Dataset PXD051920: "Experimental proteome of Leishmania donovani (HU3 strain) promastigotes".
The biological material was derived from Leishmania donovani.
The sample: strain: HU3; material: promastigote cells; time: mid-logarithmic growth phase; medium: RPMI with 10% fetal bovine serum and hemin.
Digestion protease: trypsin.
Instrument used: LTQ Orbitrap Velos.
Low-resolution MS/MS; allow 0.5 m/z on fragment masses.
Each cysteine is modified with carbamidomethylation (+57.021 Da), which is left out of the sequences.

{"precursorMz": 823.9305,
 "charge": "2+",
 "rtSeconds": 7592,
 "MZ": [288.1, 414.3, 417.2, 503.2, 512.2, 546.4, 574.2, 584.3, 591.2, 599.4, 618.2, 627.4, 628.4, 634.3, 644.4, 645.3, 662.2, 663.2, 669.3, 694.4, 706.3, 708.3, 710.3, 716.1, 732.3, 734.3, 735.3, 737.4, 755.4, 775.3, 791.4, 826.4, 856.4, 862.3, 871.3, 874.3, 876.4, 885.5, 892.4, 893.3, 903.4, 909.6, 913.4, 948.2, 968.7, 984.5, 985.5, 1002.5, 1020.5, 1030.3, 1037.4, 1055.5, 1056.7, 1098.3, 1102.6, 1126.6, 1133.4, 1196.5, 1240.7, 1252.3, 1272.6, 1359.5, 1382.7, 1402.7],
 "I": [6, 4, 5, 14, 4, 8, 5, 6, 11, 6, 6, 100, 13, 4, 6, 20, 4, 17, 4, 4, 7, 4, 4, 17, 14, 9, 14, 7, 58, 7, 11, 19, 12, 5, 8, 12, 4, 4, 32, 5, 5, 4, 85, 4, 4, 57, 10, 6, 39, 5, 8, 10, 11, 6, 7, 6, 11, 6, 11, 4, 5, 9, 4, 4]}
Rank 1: EYLDAAASAQPEILR [firm]
PTMs: none; Formula: C72H115N19O25; Precursor error: +9.3 ppm; Share of listed intensity explained: 67%; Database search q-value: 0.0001
Fragment matches:
627.4: y5
913.4: y8
755.4: y6
984.5: y9
1020.5: b10
892.4: b9
645.3: b6-H2O
826.4: y7
663.2: b6
503.2: b4-H2O
628.4: y5 M+1
874.3: b9-H2O
985.5: y9 M+1
1055.5: y10
1359.5: b13
734.3: b7
706.3: a7
737.4: y6-H2O
1002.5: b10-H2O
288.1: y2
1126.6: y11
893.3: b9 M+1
574.2: b5-H2O
512.2: y4-H2O